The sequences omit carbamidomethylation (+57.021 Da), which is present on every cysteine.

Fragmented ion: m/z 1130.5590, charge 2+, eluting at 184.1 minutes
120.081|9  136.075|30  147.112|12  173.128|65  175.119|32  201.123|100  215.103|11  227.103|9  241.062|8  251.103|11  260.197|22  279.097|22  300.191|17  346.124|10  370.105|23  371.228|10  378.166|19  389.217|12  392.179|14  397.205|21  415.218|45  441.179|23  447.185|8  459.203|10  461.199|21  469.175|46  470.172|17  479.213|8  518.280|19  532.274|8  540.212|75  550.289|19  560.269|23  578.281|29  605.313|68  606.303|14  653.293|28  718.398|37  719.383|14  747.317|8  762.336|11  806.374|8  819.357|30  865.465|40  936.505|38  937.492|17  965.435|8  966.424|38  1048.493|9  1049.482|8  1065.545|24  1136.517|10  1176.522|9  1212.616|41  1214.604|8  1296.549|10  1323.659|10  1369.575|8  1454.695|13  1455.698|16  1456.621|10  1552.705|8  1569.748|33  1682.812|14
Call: SIVDYIDNQFEAFLSEELK
Assignment confidence: 0.99
Elemental formula: C103H154N22O35; Calculated mass: 2259.0947 Da; Error: +3.9 ppm; Explained intensity: 59%; Backbone bonds with an ion: 14 of 18; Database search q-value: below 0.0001; From protein: Septin (DPMN_159526, A0A9D4IMX2); Protein positions: 139-157; Residues whose order the peaks leave open: S1-I2, D7-Q9
Explained peaks: {"b2": 201.123, "y5": 605.313, "a2": 173.128, "b4": 415.218, "y10": 1212.616, "y7": 865.465, "y8": 936.505, "y6": 718.398, "y13": 1569.748, "Imm-Y": 136.075, "b5": 578.281, "y9": 1065.545, "b5-H2O": 560.269, "y2": 260.197, "int(DY)": 279.097, "b4-H2O": 397.205, "int(VDY)": 378.166, "a5": 550.289, "y4": 518.280, "b3": 300.191, "int(DYI)": 392.179, "y14": 1682.812, "y1": 147.112, "int(VD)": 215.103, "int(DY-CO)": 251.103, "y3-H2O": 371.228, "int(SEE)": 346.124, "Imm-F": 120.081, "b9": 1048.493, "y13-NH3": 1552.705}

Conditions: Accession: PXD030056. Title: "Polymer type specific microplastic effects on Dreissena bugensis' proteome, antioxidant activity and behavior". Species sampled: Dreissena rostriformis bugensis. Recorded for this sample: material: digestive gland. The proteins had been digested by trypsin. Instrument: Q Exactive HF-X.